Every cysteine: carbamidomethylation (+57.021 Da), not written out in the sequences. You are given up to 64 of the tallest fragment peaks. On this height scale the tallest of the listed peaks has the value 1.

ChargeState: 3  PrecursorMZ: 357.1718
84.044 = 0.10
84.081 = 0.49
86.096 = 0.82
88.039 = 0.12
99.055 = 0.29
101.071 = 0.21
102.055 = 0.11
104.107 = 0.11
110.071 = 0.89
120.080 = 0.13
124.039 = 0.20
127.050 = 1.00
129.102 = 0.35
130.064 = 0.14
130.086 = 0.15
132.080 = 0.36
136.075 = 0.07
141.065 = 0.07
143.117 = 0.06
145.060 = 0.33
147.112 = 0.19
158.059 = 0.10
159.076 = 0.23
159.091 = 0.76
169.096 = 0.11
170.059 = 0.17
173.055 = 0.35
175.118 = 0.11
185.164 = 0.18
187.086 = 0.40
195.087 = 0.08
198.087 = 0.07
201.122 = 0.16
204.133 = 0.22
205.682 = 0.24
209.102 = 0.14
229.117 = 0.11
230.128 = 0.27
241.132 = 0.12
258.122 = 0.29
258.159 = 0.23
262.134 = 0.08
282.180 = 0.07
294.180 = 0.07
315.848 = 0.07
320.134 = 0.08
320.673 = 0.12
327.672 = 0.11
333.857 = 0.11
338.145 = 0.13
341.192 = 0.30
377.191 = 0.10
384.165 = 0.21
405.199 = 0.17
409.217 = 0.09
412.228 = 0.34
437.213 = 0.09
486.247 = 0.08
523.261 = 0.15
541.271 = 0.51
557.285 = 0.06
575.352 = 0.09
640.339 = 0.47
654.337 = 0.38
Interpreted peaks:
147.112,y1 +K
204.133,y2 +G
341.192,y3 +H
412.228,y4 +A
541.271,y5 +E
640.339,y6 +V
320.673,y6 2+
173.055,b2 +GD
129.102,y1-H2O
130.086,y1-NH3
523.261,y5-H2O
262.134,y5-H2O 2+
405.199,y7-NH3 2+
145.060,a2
320.134,int(EAH-H2O)
338.145,int(EAH)
437.213,int(VEAH)
84.044,imm E-H2O
84.081,imm K-NH3
88.039,imm D
102.055,imm E
110.071,imm H
159.091,imm W
Peptide: GDAWVEAHGK (99%)
PTMs: none
Monoisotopic mass: 1068.4989 Da
Intensity explained: 45%
Bonds covered: 7 of 9
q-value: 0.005

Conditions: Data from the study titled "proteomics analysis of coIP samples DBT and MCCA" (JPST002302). Taxonomy: Mus musculus. Sample details: genotype: wild type; treatment: anti-DBT antibody pull-down. The digesting enzyme was trypsin. Acquisition details: instrument Q Exactive, fragmentation HCD.